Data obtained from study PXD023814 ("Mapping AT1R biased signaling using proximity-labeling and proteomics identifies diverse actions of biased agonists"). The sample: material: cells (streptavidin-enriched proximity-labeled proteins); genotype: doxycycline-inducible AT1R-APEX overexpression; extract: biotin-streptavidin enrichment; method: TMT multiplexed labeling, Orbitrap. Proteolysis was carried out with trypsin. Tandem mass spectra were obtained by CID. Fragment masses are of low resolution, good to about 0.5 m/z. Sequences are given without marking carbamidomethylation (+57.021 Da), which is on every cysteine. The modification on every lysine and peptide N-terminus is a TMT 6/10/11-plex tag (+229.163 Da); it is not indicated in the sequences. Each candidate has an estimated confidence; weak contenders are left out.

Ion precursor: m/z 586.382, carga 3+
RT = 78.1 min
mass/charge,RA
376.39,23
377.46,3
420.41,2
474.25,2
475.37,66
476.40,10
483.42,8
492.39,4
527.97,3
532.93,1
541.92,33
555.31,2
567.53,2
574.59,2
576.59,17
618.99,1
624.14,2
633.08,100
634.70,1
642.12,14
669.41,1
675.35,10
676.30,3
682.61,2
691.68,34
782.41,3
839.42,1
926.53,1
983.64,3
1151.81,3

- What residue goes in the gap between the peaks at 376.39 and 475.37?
  The gap equals 98.98 and corresponds to valine (V), which has a residue mass of 99.07.

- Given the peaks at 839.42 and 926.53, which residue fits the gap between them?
  A gap of 87.11 fits serine (S), residue mass 87.03.

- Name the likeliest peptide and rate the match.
  LLVNIGSGVSIVK
Estimated confidence: high
Other candidates: -

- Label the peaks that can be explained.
  y(1) +K at 376.39, y(2) +V at 475.37, y(4) +SI at 675.35, b(5) at 782.41, b(6) +G at 839.42, b(7) +S at 926.53, b(8) +G at 983.64, b(8)²⁺ at 492.39, b(9)²⁺ +V at 541.92, b(11)²⁺ +SI at 642.12, b(12)²⁺ +V at 691.68, b(8)-H2O²⁺ at 483.42, b(10)-H2O at 1151.81, b(10)-H2O²⁺ at 576.59, b(11)-H2O²⁺ at 633.08, y(1) M+1 at 377.46, y(2) M+1 at 476.40, y(4) M+1 at 676.30